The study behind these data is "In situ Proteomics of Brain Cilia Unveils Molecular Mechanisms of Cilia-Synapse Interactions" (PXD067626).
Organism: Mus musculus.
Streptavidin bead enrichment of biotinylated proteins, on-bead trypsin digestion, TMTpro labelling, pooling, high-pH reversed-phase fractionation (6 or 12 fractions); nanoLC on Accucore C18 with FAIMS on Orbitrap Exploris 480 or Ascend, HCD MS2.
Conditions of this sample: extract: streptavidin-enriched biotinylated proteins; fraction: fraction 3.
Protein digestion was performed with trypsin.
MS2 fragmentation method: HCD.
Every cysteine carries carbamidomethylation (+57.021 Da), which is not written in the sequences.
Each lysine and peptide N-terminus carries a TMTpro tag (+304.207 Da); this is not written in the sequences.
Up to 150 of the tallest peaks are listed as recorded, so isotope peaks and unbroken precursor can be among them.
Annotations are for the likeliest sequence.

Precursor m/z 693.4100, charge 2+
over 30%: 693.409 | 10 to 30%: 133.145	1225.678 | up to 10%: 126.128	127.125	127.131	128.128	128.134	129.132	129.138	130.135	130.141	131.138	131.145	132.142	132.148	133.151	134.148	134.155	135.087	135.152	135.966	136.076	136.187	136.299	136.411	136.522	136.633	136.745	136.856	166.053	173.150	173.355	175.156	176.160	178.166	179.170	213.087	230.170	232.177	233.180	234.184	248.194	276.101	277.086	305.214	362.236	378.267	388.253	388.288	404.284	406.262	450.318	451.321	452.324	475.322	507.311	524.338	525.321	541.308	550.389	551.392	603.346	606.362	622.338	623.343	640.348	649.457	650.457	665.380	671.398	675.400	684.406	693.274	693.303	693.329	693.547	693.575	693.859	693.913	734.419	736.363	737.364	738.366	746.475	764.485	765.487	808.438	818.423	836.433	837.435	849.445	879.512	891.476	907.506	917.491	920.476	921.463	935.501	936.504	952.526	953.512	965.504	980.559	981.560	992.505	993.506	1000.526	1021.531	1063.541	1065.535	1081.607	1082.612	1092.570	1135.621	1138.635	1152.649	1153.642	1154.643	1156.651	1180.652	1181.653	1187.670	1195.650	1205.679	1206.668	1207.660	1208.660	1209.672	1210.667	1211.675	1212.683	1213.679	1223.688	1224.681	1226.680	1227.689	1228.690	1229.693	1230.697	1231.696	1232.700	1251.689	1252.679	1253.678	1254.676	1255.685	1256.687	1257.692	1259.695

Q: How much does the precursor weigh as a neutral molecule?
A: It comes to 1384.805 Da, via (m/z − 1.00728) × 2.

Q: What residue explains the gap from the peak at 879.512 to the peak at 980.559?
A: The difference is 101.047, which corresponds to threonine (T), residue mass 101.048.

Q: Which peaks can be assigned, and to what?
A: [(451.321, "y1+"), (550.389, "y2+"), (649.457, "y3+"), (764.485, "y4+"), (879.512, "y5+"), (980.559, "y6+"), (406.262, "b1+"), (507.311, "b2+"), (622.338, "b3+"), (737.364, "b4+"), (836.433, "b5+"), (935.501, "b6+"), (746.475, "y4-H2O+"), (818.423, "b5-H2O+"), (917.491, "b6-H2O+"), (378.267, "a1+"), (808.438, "a5+"), (907.506, "a6+"), (684.406, "precursor-H2O++"), (693.409, "precursor++"), (305.214, "cleaved tag"), (126.128, "reporter ion"), (127.125, "reporter ion"), (127.131, "reporter ion"), (128.128, "reporter ion"), (128.134, "reporter ion"), (129.132, "reporter ion"), (129.138, "reporter ion"), (130.135, "reporter ion"), (130.141, "reporter ion"), (131.138, "reporter ion"), (131.145, "reporter ion"), (132.142, "reporter ion"), (132.148, "reporter ion"), (133.145, "reporter ion"), (133.151, "reporter ion"), (134.148, "reporter ion"), (134.155, "reporter ion"), (135.152, "reporter ion"), (452.324, "y1+ isotope"), (551.392, "y2+ isotope"), (623.343, "b3+ isotope"), (650.457, "y3+ isotope"), (738.366, "b4+ isotope"), (765.487, "y4+ isotope"), (837.435, "b5+ isotope"), (936.504, "b6+ isotope"), (981.560, "y6+ isotope")]

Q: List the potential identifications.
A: TTDDVVK
Probability correct: 99%